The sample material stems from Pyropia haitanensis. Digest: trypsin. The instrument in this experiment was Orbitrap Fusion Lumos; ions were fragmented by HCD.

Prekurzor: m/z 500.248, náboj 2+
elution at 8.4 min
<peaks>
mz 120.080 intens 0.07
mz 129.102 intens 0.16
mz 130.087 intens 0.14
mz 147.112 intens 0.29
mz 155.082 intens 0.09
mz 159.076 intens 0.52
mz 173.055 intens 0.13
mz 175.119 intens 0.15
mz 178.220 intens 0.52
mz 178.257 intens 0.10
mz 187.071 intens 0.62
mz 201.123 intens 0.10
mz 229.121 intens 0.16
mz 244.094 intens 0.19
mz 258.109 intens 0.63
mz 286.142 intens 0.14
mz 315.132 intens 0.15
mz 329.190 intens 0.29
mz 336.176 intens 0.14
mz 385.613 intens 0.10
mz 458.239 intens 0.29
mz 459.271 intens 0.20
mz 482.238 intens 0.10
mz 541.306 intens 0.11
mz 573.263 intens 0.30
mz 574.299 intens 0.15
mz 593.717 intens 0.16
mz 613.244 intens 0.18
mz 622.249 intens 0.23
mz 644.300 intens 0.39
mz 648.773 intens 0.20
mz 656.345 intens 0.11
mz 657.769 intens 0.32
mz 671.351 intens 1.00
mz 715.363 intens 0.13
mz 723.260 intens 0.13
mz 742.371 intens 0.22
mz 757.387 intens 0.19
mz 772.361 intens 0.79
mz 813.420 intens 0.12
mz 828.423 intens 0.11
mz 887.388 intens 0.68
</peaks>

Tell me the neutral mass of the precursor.
With 1.00728 as the proton mass, (m/z − 1.00728) × 2 = 998.481 Da.

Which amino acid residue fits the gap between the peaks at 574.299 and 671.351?
With a residue mass of 97.053, proline (P) matches the gap of 97.052.

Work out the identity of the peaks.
[(175.119, "y1 +R"), (459.271, "y5"), (574.299, "y6 +D"), (671.351, "y7 +P"), (336.176, "y7²⁺"), (742.371, "y8 +A"), (813.420, "y9 +A"), (187.071, "b2 +DA"), (258.109, "b3 +A"), (159.076, "a2")]

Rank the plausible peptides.
DAAAPDAAAAR
Confidence: 0.99

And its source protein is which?
Uncharacterized protein (I4F81_005322, A0ACC3BXU6, Pyropia yezoensis), residues 140 to 150.

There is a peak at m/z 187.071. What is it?
The ion observed at m/z 187.071 is b2. It represents the first 2 residues (DA), charge 1+.

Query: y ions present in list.
y1, y5, y6, y7, y8 and y9.

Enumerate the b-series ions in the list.
b2 and b3.